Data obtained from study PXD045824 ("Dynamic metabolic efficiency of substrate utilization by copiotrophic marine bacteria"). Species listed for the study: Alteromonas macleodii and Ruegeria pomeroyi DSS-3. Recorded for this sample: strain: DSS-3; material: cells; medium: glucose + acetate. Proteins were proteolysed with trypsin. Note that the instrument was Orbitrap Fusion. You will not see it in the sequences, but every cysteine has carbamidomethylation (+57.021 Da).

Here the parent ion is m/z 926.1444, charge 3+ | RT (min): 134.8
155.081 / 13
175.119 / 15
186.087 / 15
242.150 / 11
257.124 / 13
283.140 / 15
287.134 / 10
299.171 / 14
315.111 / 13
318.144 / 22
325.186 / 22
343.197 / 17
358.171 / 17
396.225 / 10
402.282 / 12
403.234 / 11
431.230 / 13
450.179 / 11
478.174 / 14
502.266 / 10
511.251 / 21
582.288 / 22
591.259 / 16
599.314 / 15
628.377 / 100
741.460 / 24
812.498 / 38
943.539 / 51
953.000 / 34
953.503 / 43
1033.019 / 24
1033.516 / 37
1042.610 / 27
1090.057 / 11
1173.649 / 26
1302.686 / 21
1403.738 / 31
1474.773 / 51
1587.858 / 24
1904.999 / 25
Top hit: AGITANAICPGYIATEMVMAIPEKVR (very high, 99%)
PTMs: only the fixed ones; Theoretical neutral mass: 2775.4122 Da; Precursor error: -0.3 ppm; Share of listed intensity explained: 93%; Cleavages seen: 17 of 25; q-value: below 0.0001; Protein match: Acetoacetyl-CoA reductase (phbB, Q5LXA9); Protein's organism: Ruegeria pomeroyi; Order not shown by the fragments: A1-I3, A5-A7, P10-Y12, P22-E23, K24-V25
Assigned peaks:
internal PG	155.08
y1	175.12
internal AN	186.09
b3	242.15
internal ANA	257.12
internal TAN	287.13
internal NAI	299.17
internal CPG	315.11
internal PGY	318.14
b4-H2O	325.19
b4	343.20
internal TANA	358.17
b5-H2O	396.23
y3	402.28
internal PGYI	431.23
internal CPGY	478.17
internal PGYIA	502.27
b6-NH3	511.25
b7-NH3	582.29
b7	599.31
y5	628.38
y6	741.46
y7	812.50
y8	943.54
y17^2+	953.00
y17^2+ 13C	953.50
y18^2+	1033.02
y18^2+ 13C	1033.52
y9	1042.61
y10	1173.65
y11	1302.69
y12	1403.74
y13	1474.77
y14	1587.86
y17	1905.00